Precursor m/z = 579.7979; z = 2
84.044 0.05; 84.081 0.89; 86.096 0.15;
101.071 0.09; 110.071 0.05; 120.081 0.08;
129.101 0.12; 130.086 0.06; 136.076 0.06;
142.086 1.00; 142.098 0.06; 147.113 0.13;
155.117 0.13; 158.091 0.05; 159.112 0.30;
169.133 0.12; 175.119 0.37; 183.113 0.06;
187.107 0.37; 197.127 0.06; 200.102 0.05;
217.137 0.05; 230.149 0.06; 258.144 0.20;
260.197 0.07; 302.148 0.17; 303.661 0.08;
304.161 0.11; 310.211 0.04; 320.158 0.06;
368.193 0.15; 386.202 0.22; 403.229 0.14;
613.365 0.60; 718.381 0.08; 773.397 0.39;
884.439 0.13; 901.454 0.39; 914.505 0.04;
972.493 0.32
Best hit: K[+58.0055]AQC[+57.0215]PIVER (leaning)
Neutral mass: 1157.581 Da
Annotated peaks: y1 (175.119), y2 (304.161), y3 (403.229), y5 (613.365), y6 (773.397), y7 (901.454), y8 (972.493), b2 (258.144), b3 (386.202), y1-NH3 (158.091), b3-H2O (368.193), a1 (159.112), a2 (230.149), int. AQ (200.102), int. PIV (310.211), imm. E-H2O (84.044), imm. L/I (86.096), imm. Q (101.071)

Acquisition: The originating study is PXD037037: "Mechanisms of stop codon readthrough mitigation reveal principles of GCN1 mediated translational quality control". Species listed for the study: Caenorhabditis elegans and Homo sapiens. Digested with trypsin. How were the spectra acquired? On Q Exactive HF, using HCD.